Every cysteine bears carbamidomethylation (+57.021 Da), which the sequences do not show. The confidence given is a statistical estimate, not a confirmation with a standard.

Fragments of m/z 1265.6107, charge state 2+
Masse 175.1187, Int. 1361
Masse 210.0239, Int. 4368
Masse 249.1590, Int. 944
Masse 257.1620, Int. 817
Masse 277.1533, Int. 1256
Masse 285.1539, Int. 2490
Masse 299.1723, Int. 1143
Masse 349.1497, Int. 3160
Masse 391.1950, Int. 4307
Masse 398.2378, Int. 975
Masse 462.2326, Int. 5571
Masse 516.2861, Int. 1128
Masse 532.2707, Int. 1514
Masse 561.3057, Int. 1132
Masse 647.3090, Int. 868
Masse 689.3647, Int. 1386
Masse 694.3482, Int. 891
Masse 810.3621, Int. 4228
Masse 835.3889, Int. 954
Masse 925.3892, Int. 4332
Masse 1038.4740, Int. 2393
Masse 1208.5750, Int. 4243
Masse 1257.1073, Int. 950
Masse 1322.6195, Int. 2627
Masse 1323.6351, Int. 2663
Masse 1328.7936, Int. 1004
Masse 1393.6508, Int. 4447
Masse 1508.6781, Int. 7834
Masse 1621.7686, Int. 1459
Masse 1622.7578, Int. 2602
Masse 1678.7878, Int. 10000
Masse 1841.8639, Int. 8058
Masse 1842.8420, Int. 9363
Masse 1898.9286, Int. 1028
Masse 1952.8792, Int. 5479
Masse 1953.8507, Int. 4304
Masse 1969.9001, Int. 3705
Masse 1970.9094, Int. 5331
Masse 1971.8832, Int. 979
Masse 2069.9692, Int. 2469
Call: LYNAVQYGIDANGLIDYDEVER (0.99)
Molecular formula: C112H168N28O39
Calculated mass: 2529.2023 Da
Intensity explained: 74%
Bond coverage: 17 of 21
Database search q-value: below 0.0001
Protein: Serine hydroxymethyltransferase 3 (glyA3, Q9HVI7)
Protein positions: 139-160
Organism: Pseudomonas aeruginosa
Order taken from the database: L1-Y2, G13-L14, E19-E21
Fragment assignments:
m/z 175.12: y1
m/z 532.27: y4
m/z 647.31: y5
m/z 810.36: y6
m/z 925.39: y7
m/z 1038.47: y8
m/z 1393.65: y12
m/z 1508.68: y13
m/z 1621.77: y14
m/z 1678.79: y15
m/z 1841.86: y16
m/z 1969.90: y17
m/z 277.15: b2
m/z 391.20: b3
m/z 462.23: b4
m/z 561.31: b5
m/z 689.36: b6
m/z 1208.58: b11
m/z 1322.62: b12
m/z 1952.88: y17-NH3
m/z 835.39: b7-NH3
m/z 249.16: a2
m/z 1257.11: precursor-NH3 2+
m/z 285.15: int(NAV)
m/z 299.17: int(AVQ)
m/z 349.15: int(YNA)
m/z 398.24: int(NGLI)
m/z 1970.91: y17 isotope

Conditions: The biological source of the sample is Pseudomonas aeruginosa PAO1. Experimental condition: strain: PAO1; material: cell lysate; medium: iron-starvation medium. Protein digestion was performed with trypsin. The data come from Q Exactive.